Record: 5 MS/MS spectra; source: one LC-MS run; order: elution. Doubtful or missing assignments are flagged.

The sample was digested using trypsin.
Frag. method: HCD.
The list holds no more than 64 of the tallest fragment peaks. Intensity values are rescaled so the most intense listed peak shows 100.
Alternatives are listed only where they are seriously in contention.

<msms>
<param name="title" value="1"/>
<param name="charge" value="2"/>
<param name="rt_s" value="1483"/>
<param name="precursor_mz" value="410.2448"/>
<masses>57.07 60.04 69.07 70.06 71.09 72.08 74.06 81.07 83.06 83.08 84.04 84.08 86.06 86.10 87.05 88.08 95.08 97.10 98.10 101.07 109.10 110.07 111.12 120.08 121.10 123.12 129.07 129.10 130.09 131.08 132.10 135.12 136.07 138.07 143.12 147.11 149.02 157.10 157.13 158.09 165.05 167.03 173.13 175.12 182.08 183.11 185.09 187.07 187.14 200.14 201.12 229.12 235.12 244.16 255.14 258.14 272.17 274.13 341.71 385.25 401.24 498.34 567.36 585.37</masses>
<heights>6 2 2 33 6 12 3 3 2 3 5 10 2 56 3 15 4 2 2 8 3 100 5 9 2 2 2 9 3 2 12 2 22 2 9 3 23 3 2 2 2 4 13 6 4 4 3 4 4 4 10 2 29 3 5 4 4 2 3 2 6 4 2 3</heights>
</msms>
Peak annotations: y1 +R (175.12); y2 +P (272.17); y3 +L (385.25); y4 +L (498.34); y5 +S (585.37); y6++ +P (341.71); b2 +HP (235.12); y1-NH3 (158.09); y2-NH3 (255.14); y5-H2O (567.36); parent-H2O++ (401.24); int PS-CO (157.10); int SL-CO (173.13); int SL-H2O (183.11); int PS (185.09); int SL (201.12); imm S (60.04); imm P (70.06); imm L/I (86.10); imm H (110.07)
Proposed peptide: HPSLLPR
Estimated confidence: 80%
Competing matches: HPSILPR, probability 10%
I/L variants: identical fragment masses.
Measured neutral mass: 818.475 Da

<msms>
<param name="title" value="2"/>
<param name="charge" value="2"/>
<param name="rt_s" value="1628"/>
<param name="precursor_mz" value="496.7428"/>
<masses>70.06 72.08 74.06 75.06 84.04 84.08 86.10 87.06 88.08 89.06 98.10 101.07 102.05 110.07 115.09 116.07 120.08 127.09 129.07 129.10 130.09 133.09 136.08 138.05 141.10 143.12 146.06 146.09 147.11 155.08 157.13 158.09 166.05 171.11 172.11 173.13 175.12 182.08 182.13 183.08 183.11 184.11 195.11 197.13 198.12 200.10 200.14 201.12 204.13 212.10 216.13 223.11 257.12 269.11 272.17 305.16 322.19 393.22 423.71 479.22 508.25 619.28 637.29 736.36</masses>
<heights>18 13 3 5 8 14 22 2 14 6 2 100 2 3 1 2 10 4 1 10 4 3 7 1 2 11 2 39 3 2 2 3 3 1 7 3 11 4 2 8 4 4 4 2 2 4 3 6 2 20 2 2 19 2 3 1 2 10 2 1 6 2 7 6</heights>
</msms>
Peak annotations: y1 +R (175.12); y2 +F (322.19); y3 +A (393.22); y4 +D (508.25); y5 +E (637.29); y6 +V (736.36); b1 +(cam)-A (129.07); b2 +Q (257.12); y1-NH3 (158.09); y2-NH3 (305.16); y5-H2O (619.28); y7-H2O++ (423.71); a1 (101.07); imm V (72.08); imm E-H2O (84.04); imm E (102.05); imm F (120.08)
Proposed peptide: (cam)-AQVEDAFR
Estimated confidence: 90%
Competing matches: none close
Intensity explained: 43%; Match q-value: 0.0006; Measured neutral mass: 991.471 Da; Order taken from the database: none

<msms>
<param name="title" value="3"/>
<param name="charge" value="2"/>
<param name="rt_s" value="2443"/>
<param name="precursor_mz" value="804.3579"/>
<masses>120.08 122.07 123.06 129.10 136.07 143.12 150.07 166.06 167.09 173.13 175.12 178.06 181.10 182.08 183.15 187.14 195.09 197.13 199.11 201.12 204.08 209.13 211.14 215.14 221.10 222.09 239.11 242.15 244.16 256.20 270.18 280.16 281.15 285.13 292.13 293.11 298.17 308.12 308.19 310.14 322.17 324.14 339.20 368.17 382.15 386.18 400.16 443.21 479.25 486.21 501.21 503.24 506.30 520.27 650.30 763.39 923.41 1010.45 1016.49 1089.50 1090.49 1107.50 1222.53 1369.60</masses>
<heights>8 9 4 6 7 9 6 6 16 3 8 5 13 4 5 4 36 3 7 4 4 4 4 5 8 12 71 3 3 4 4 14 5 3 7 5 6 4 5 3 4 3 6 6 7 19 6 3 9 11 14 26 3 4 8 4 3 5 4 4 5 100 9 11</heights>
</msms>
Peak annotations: y1 +R (175.12); y4 +PAC(cam) (503.24); y5 +F (650.30); y6 +L (763.39); y8 +SC(cam) (1010.45); y9 +P (1107.50); y10 +D (1222.53); y11 +F (1369.60); b2 +TH (239.11); b3 +F (386.18); b4 +D (501.21); y4-NH3 (486.21); y9-H2O (1089.50); b2-H2O (221.10); b3-H2O (368.17); int HF (285.13); int HFD (400.16); imm F (120.08)
Proposed peptide: THFDPSC(cam)LFPAC(cam)R
Estimated confidence: 99%
Competing matches: none close
Intensity explained: 53%; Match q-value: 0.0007; Measured neutral mass: 1606.701 Da; Order taken from the database: T1-H2, S6-C7, P10-C12

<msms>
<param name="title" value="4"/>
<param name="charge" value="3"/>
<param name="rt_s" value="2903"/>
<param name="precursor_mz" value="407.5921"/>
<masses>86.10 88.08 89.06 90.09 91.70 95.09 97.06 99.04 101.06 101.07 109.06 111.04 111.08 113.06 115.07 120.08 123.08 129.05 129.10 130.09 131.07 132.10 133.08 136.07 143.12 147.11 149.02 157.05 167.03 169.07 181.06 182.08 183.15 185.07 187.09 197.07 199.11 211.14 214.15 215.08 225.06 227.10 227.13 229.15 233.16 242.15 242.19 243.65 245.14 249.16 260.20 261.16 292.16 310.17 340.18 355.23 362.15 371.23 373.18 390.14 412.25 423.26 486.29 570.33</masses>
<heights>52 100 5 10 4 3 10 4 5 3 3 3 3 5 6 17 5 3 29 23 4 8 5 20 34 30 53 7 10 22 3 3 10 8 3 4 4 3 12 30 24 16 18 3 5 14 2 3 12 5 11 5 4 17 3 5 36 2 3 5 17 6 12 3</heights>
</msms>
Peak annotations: y1 +K (147.11); y2 +I (260.20); y4 +PE (486.29); y4++ (243.65); b2 +(cam)-IA (242.15); b3 +L (355.23); b4 +G (412.25); y1-H2O (129.10); y1-NH3 (130.09); y2-H2O (242.19); y3-H2O (371.23); a1 (143.12); a2 (214.15); int LPE (340.18); imm L/I (86.10)
Proposed peptide: (cam)-IALGIPLPEIK
Estimated confidence: 75%
Competing matches: none of these, probability 25%
Measured neutral mass: 1219.754 Da

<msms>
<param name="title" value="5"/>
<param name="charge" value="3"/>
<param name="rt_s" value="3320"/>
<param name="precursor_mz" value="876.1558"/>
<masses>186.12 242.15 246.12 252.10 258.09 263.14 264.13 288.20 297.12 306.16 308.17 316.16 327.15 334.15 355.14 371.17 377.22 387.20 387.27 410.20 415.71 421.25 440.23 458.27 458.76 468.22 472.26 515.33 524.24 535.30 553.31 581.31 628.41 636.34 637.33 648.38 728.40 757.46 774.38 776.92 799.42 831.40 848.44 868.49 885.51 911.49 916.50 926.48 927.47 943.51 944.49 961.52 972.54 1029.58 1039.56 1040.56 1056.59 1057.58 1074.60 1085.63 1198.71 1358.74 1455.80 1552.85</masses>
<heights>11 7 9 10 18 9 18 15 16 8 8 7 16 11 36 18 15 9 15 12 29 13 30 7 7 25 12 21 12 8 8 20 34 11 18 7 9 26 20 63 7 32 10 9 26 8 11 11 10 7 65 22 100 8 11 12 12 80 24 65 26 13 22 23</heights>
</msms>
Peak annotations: no ion series assigned
Proposed peptide: not identified
Measured neutral mass: 2625.446 Da